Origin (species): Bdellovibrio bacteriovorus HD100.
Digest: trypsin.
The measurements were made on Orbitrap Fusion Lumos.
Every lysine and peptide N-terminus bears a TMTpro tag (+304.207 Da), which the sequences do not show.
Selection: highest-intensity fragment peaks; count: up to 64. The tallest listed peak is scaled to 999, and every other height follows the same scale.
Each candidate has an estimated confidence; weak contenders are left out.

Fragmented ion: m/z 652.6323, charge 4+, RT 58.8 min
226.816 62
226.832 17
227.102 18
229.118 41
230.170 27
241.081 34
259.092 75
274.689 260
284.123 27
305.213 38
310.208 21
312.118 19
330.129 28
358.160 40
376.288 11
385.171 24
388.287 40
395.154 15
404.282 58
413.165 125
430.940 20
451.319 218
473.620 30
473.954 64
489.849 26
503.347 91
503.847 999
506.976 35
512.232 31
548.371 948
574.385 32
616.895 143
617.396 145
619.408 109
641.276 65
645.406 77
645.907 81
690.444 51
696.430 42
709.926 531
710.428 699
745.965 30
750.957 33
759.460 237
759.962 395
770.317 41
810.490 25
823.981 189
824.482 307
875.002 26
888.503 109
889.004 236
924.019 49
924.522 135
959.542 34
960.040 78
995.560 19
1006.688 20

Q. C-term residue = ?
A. Lysine [K].

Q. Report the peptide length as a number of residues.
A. It contains 17 residues.

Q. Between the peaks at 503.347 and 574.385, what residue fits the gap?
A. Gap: 71.038 | Match: alanine (A) | Residue mass: 71.037

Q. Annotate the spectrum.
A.
451.319  y1 +K
548.371  y2 +P
274.689  y2²⁺
619.408  y3 +A
310.208  y3²⁺
690.444  y4 +A
404.282  b1 +V
503.347  b2 +V
574.385  b3 +A
1006.688  b4 +K
503.847  b4²⁺
616.895  b6²⁺ +PE
645.406  b7²⁺ +G
709.926  b8²⁺ +E
759.460  b9²⁺ +V
823.981  b10²⁺ +E
888.503  b11²⁺ +E
924.019  b12²⁺ +A
959.542  b13²⁺ +A
376.288  a1
227.102  int. PE
229.118  int. EV
241.081  int. EE-H2O
259.092  int. EE
284.123  int. PEG
312.118  int. EEA-H2O
330.129  int. EEA
358.160  int. EVE
413.165  int. PEGE
512.232  int. PEGEV
641.276  int. PEGEVE
305.213  cleaved tag
617.396  b6²⁺ iso1
645.907  b7²⁺ iso1
710.428  b8²⁺ iso1
759.962  b9²⁺ iso1
824.482  b10²⁺ iso1

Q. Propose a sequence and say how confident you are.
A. VVAKPEGEVEEAAAAPK
Reliability: high, 99%

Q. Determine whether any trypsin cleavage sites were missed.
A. Zero.